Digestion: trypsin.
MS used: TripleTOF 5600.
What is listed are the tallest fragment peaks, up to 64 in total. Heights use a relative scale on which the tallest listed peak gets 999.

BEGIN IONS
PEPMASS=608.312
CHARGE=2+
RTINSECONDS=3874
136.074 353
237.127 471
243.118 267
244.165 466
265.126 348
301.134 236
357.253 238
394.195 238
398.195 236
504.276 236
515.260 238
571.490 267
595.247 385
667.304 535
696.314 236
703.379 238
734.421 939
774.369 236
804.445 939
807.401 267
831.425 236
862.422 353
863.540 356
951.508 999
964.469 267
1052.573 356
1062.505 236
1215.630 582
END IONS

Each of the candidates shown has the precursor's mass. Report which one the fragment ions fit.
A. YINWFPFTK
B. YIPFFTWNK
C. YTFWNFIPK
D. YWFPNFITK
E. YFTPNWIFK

Option C. b and y ions matched in the spectrum: 1 for A, 1 for B, 5 for C, 1 for D and 2 for E.

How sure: 0.99
Assigned peaks: y2 at 244.165, y3 at 357.253, y6 at 804.445, y7 at 951.508, y8 at 1052.573, a2 at 237.127, prec at 1215.630, imm. Y at 136.074